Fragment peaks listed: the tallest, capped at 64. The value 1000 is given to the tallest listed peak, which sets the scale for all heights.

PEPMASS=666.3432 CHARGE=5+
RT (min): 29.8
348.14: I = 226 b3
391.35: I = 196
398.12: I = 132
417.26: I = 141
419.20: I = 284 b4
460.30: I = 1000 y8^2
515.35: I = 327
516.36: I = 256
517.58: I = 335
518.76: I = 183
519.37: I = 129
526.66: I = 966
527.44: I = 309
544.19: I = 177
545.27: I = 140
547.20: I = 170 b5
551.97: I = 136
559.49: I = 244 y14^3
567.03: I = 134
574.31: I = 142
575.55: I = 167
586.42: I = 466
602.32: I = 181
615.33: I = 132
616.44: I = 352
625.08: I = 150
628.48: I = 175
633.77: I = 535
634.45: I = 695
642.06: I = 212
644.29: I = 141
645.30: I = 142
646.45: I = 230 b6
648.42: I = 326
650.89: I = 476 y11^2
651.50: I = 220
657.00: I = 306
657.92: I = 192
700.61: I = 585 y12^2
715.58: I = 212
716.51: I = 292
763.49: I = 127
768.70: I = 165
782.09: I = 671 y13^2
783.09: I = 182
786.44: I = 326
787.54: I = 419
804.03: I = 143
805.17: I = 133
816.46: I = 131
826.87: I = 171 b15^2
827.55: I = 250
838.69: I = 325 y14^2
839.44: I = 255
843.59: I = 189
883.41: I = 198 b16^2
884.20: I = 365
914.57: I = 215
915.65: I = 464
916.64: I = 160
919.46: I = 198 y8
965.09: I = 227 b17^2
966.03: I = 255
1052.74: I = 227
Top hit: (-17.03)-QVHAQVSSHQRPNTVIYVEHDPVYTAGRR - 90%
PTMs: cyclisation to pyroglutamate on the N-terminus
Elemental formula: C145H223N47O44
Monoisotopic mass: 3326.6657 Da
Mass error: +4.2 ppm
Intensity explained: 28%
Protein match: Octanoyltransferase (lipB, A0A9X5LSR0)
Location: 43-71
Taxon: Cutibacterium granulosum

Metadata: The sample material stems from Cutibacterium granulosum DSM 20700. Proteins were proteolysed with trypsin. Setup: Orbitrap Fusion Lumos, CID. Low-resolution MS/MS; allow 0.5 m/z on fragment masses.